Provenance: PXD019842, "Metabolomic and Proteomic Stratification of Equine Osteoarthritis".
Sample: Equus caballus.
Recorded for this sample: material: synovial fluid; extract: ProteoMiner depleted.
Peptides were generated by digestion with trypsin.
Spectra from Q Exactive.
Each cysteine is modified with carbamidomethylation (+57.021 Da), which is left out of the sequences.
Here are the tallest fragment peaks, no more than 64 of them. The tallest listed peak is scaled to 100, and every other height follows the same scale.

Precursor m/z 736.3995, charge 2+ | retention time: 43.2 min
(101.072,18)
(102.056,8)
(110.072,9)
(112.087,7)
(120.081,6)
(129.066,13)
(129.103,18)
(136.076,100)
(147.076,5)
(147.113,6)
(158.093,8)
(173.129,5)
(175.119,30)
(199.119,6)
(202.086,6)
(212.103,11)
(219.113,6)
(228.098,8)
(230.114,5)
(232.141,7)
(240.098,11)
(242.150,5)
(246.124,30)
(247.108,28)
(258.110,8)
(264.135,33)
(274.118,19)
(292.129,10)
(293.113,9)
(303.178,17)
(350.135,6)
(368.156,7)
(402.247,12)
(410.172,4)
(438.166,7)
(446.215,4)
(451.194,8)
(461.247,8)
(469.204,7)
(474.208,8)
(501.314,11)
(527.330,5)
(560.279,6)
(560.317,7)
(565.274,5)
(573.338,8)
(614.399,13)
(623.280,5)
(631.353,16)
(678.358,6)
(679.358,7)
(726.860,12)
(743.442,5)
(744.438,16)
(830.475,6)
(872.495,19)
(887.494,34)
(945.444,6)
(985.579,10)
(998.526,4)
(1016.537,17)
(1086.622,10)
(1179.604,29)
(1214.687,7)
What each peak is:
y1 +R: 175.119
y2 +G: 232.141
y5 +ATG: 461.247
y6 +V: 560.317
y7 +A: 631.353
y8 +I: 744.438
y9 +Q: 872.495
y10 +L: 985.579
y11 +T: 1086.622
y12 +Q: 1214.687
b2 +EQ: 258.110
y1-NH3: 158.093
b2-H2O: 240.098
b3-H2O: 368.156
b4-H2O: 469.204
a1: 102.056
a2: 230.114
int AVA: 242.150
immonium Q: 101.072
immonium R-NH3: 112.087
Candidate: EQQTLQIAVATGGR
How sure: 99%
Formula: C61H106N20O22 | Error: +3.7 ppm | Matched intensity: 27% | Bonds covered: 10 of 13 | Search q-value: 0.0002
Further peaks fit a co-eluting peptide: QYYEGSEIVVAGR (2+, m/z 735.87): b2 292.129, y3 303.178, y4 402.247, y5 501.314, y6 614.399, y7 743.442, y8 830.475, y9 887.494, y10 1016.537, y11 1179.604